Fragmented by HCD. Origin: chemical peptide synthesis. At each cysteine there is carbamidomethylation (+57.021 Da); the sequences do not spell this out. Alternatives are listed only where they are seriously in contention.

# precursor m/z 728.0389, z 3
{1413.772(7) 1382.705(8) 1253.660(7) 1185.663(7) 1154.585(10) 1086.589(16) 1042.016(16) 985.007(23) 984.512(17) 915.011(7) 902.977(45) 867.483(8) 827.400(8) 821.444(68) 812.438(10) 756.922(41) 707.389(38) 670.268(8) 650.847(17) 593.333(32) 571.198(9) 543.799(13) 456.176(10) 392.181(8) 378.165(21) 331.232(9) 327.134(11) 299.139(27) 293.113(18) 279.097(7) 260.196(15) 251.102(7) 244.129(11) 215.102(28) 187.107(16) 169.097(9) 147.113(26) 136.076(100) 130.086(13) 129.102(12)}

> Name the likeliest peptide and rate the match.
VDYYEVLDVPRQASSEAIK
Estimated probability: 99%

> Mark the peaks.
| m/z | ion |
|---|---|
| 147.113 | y1 |
| 260.196 | y2 |
| 331.232 | y3 |
| 1086.589 | y10 |
| 543.799 | y10²⁺ |
| 1185.663 | y11 |
| 593.333 | y11²⁺ |
| 650.847 | y12²⁺ |
| 1413.772 | y13 |
| 707.389 | y13²⁺ |
| 756.922 | y14²⁺ |
| 821.444 | y15²⁺ |
| 902.977 | y16²⁺ |
| 984.512 | y17²⁺ |
| 1042.016 | y18²⁺ |
| 215.102 | b2 |
| 378.165 | b3 |
| 670.268 | b5 |
| 129.102 | y1-H2O |
| 130.086 | y1-NH3 |
| 812.438 | y15-H2O²⁺ |
| 187.107 | a2 |
| 251.102 | internal-DY-CO |
| 279.097 | internal-DY |
| 293.113 | internal-YE |
| 299.139 | internal-YY-CO |
| 327.134 | internal-YY |
| 392.181 | internal-YEV |
| 456.176 | internal-YYE |
| 136.076 | imm Y |
| 985.007 | y17²⁺+i |

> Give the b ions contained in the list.
b2, b3 and b5.